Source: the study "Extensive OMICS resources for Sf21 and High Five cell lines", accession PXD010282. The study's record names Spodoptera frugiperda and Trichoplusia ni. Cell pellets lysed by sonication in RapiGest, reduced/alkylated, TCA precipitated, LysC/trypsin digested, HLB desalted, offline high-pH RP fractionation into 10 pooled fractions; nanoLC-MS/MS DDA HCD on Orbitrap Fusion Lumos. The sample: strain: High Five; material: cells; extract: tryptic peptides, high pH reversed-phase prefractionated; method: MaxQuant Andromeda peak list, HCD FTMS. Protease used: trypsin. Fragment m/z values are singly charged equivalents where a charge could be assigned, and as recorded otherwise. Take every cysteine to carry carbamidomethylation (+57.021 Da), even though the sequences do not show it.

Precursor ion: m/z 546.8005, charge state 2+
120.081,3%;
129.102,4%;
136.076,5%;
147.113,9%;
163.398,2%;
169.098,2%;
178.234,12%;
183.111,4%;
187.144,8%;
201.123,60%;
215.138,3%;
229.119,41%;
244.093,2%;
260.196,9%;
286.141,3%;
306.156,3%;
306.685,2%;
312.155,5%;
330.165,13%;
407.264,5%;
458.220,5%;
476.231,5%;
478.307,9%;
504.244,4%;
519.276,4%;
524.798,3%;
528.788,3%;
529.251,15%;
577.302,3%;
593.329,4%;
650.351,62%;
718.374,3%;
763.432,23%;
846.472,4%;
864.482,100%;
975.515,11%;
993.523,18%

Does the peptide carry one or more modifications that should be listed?
No, none.

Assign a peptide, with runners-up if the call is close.
1. VETLGDAFLK: 99%

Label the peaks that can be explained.
120.081 = imm. F | 129.102 = y1-H2O | 147.113 = y1 | 187.144 = int. TL-CO | 201.123 = a2 | 215.138 = int. TL | 229.119 = b2 | 244.093 = int. GDA | 260.196 = y2 | 286.141 = int. LGD | 312.155 = b3-H2O | 330.165 = b3 | 407.264 = y3 | 478.307 = y4 | 593.329 = y5 | 650.351 = y6 | 763.432 = y7 | 846.472 = y8-H2O | 864.482 = y8 | 975.515 = y9-H2O | 993.523 = y9

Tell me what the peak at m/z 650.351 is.
The ion y6 accounts for m/z 650.351: the last 6 residues (GDAFLK), charge 1+.